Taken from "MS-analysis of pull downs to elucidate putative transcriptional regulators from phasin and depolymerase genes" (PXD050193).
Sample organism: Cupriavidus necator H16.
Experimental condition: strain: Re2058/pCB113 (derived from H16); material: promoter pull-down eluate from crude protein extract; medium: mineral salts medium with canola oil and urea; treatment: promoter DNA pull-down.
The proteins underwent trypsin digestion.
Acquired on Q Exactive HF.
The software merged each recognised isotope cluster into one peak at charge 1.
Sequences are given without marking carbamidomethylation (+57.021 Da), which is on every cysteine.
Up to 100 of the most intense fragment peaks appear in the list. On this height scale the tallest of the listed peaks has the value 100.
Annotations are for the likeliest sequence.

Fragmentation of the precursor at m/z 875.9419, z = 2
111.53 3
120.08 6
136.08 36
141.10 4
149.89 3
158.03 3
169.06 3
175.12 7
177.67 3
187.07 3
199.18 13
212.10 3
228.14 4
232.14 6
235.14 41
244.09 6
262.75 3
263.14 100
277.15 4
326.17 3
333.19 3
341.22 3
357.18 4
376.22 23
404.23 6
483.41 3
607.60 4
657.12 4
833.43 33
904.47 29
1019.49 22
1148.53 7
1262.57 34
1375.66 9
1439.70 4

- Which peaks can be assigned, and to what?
  175.12 (y1 +R), 232.14 (y2 +G), 333.19 (y3 +T), 404.23 (y4 +A), 833.43 (y8), 904.47 (y9 +A), 1019.49 (y10 +D), 1148.53 (y11 +E), 1262.57 (y12 +N), 1375.66 (y13 +I), 263.14 (b2 +VY), 376.22 (b3 +L), 235.14 (a2), 187.07 (DA internal), 212.10 (PN internal), 228.14 (IN internal), 244.09 (NE internal), 277.15 (YL internal), 341.22 (LIN internal), 357.18 (INE internal), 120.08 (immonium F), 136.08 (immonium Y)

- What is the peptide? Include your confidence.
  VYLINEDAPNAFATGR
Match confidence: very strong, 99%

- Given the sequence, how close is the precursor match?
  The theoretical m/z is 875.9416, which gives an error of +0.4 ppm.